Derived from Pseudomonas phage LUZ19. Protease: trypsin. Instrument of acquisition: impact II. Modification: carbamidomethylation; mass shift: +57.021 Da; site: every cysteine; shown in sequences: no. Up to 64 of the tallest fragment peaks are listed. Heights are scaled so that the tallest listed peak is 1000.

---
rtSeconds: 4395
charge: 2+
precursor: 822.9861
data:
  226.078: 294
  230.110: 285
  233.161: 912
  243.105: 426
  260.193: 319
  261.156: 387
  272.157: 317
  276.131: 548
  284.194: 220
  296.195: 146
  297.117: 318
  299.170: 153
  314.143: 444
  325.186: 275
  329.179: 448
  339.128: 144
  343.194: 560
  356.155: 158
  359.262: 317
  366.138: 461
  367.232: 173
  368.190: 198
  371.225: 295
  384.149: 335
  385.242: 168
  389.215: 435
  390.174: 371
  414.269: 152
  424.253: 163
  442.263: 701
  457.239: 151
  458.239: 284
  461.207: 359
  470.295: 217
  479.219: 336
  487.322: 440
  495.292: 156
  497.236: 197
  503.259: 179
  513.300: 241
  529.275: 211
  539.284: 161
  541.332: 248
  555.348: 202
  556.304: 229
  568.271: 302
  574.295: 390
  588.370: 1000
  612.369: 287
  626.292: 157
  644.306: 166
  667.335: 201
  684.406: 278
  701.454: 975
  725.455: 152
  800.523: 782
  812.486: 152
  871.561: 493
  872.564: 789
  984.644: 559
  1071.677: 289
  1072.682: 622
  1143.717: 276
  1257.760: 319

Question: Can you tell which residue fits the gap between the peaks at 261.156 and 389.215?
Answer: Delta = 128.059; match: glutamine (Q) (residue mass 128.059).

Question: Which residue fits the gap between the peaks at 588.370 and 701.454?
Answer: A residue mass of 113.084, that of leucine or isoleucine (L/I), matches the observed gap of 113.084.

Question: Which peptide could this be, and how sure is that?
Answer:
* LFQNASLAVLTQVIK - very strong, 99%

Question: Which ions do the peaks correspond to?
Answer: a2 = 233.161 | y2 = 260.193 | b2 = 261.156 | int. LAV = 284.194 | int. QNA = 314.143 | int. LTQ-H2O = 325.186 | int. TQV = 329.179 | int. LTQ = 343.194 | y3 = 359.262 | int. SLAV = 371.225 | int. AVLT = 385.242 | b3 = 389.215 | int. FQN = 390.174 | int. VLTQ = 442.263 | y4-NH3 = 470.295 | y4 = 487.322 | b4 = 503.259 | b5 = 574.295 | y5 = 588.370 | b6-NH3 = 644.306 | y13-NH3²⁺ = 684.406 | y6 = 701.454 | y7 = 800.523 | y8 = 871.561 | y9 = 984.644 | y10 = 1071.677